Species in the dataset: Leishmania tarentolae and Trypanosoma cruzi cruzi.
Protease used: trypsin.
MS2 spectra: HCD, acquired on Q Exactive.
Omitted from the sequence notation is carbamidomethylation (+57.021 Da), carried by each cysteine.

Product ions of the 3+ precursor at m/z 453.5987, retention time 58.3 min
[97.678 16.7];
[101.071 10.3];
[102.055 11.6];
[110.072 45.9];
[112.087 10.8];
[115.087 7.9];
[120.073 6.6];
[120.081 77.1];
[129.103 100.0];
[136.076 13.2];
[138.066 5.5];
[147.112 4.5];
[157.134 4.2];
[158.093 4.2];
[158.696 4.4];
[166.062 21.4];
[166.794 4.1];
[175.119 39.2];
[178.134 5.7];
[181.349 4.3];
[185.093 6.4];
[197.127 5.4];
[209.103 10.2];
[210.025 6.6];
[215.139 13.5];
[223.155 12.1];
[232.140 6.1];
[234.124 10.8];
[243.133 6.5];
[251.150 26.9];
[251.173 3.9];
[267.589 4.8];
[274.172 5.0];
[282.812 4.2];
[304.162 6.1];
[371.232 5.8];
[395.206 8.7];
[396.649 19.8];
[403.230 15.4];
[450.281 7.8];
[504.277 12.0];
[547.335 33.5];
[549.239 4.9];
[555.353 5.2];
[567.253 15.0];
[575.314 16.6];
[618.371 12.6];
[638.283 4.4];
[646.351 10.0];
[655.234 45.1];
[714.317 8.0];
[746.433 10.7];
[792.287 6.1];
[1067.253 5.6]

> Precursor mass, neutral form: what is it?
Taking the proton mass 1.00728 off the m/z and then multiplying by 3 gives 1357.774 Da.

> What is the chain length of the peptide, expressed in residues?
It has 11 residues.

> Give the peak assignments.
175.119	y1 +R
450.281	y3 +FK
547.335	y4 +P
274.172	y4^2+
618.371	y5 +A
746.433	y6 +Q
371.232	b3 +LKE
158.093	y1-17
101.071	imm. Q
102.055	imm. E
112.087	imm. R-17
120.081	imm. F

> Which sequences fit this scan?
1. LKELEQAPFKR, 99%

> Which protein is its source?
Uncharacterized protein (LtaPh_1612200, A0A640KCQ4, Leishmania tarentolae), residues 826 to 836.

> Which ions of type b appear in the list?
b3.

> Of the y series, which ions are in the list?
y1, y3, y4, y5 and y6.